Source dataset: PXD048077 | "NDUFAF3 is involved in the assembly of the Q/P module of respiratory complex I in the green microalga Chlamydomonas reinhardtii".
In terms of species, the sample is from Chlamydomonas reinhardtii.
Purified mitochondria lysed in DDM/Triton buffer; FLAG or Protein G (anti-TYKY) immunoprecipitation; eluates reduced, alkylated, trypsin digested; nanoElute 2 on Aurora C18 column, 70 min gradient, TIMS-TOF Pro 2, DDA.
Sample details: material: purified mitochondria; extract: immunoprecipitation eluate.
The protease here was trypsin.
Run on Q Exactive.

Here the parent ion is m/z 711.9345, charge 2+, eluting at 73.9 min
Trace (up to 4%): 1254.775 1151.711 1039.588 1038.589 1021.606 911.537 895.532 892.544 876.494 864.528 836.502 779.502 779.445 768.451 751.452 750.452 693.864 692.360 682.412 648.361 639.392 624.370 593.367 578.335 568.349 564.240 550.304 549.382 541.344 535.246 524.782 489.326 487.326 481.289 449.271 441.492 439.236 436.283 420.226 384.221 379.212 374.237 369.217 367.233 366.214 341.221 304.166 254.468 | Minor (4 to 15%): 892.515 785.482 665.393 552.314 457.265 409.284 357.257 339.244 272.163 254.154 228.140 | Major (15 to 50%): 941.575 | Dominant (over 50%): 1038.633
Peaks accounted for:
ion	m/z
y3 +NLK	374.237
y4 +L	487.326
y7 +ANL	785.482
y9 +GV	941.575
y10 +P	1038.633
y11 +I	1151.711
b3 +LGT	272.163
y7-NH3	768.451
y10-NH3	1021.606
b3-H2O	254.154
b4-H2O	367.233
int PGVANL	552.314
What it could be:
* LGTIPGVANLLNLK, 0.90
Chemical formula: C65H115N17O18 | Theoretical neutral mass: 1421.8606 Da | Precursor error: -4.3 ppm | Explained intensity: 57% | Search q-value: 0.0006 | Species: Chlamydomonas reinhardtii